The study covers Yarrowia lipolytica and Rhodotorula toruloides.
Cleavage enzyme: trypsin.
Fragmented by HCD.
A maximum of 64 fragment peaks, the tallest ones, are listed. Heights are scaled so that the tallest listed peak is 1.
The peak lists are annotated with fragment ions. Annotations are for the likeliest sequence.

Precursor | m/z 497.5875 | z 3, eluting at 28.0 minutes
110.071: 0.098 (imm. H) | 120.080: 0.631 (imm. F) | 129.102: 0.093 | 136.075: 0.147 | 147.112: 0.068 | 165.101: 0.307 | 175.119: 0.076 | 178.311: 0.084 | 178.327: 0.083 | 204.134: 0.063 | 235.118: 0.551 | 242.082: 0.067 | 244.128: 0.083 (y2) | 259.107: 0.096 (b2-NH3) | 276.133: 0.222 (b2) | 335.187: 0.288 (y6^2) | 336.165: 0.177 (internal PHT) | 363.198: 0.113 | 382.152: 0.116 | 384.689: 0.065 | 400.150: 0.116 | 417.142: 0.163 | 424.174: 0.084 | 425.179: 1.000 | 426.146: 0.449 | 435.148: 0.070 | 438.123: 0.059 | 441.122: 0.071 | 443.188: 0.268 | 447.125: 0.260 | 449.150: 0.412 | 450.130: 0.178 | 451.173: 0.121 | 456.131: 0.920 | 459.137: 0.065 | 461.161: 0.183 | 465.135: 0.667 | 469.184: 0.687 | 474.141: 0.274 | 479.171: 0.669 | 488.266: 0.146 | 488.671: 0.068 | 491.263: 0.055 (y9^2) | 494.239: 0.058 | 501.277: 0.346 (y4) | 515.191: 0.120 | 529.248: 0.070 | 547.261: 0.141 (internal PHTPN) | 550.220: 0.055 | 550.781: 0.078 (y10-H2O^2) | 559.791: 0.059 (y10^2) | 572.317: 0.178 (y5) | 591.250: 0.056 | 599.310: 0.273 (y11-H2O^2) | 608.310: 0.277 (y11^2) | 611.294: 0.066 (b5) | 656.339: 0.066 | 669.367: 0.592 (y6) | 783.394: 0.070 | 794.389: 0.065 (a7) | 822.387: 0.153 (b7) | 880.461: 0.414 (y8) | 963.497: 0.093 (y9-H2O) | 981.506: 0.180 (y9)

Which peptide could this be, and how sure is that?
FQPHTPNPATRPQ, secure

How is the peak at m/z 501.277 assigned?
What appears at m/z 501.277 is y4, namely the last 4 residues (TRPQ), charge 1+.

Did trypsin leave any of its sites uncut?
Zero.

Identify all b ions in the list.
b2, b5 and b7.